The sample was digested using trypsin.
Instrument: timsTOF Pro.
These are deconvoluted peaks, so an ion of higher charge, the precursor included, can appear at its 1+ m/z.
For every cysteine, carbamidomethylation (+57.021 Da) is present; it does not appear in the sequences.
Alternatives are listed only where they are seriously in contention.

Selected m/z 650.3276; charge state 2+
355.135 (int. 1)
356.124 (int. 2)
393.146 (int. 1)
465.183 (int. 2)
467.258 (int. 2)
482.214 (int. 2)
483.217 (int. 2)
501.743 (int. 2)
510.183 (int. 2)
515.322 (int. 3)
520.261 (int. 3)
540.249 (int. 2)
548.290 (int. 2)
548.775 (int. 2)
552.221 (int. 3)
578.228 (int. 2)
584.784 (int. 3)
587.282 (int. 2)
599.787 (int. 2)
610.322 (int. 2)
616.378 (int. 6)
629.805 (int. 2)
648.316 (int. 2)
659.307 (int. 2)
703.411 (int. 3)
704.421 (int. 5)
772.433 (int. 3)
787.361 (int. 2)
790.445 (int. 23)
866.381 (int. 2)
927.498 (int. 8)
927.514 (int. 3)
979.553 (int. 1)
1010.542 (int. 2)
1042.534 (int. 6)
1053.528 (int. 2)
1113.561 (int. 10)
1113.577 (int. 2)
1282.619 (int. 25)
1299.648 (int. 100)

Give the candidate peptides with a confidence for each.
  WADHSSTVLQR	confident, 99%

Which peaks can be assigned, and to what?
  1299.65 parent
  790.45 y7
  1113.56 y10
  927.50 y8
  616.38 y5
  1042.53 y9
  515.32 y4
  772.43 y7-18
  703.41 y6
  548.78 y10-17^2+
  548.29 y10-18^2+
  866.38 b8-18
  355.14 b3-18